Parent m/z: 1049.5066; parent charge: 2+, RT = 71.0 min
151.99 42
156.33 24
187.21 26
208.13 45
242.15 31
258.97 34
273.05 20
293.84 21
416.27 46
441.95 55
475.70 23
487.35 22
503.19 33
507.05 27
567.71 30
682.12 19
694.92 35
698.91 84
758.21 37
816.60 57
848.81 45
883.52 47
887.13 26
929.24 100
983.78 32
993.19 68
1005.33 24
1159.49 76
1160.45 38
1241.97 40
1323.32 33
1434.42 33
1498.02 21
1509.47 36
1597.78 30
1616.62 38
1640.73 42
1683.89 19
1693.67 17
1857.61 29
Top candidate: LQSSSSGEYTQDVANDIRK [90%]
Chemical formula: C86H140N26O35 | Error: +0.6 ppm | Cleavages seen: 5 of 18 | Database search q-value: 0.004 | Organism: Cupriavidus necator | Residues the ladder does not order: S6-Y9, T10-D16, I17-K19
Ion assignments: b2 (242.15), y3 (416.27), b5 (503.19), b8-H2O (758.21), y17(2+) (929.24), y18(2+) (993.19), y10 (1159.49), y10 isotope (1160.45)

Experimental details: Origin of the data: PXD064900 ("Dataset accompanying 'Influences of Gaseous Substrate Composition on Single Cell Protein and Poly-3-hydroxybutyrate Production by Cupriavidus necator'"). The sample was taken from Cupriavidus necator H16. Cupriavidus necator was grown in bioreactors on different H2:CO2 gas ratios (1:1, 3:1, 8:1) to study single cell protein and PHB production. Cell pellets were sampled on days 0, 1 and 7 for label-free proteomics to compare protein expression across gas ratios and time. Sample conditions: strain: H16 (ATCC 17699); material: cell pellet; medium: defined minimal medium DSM 55 modified. The protein sample was treated with trypsin for digestion. The mass spectrometer used for acquisition was Orbitrap Fusion Lumos. The fragment scans are low resolution (about ±0.5 m/z).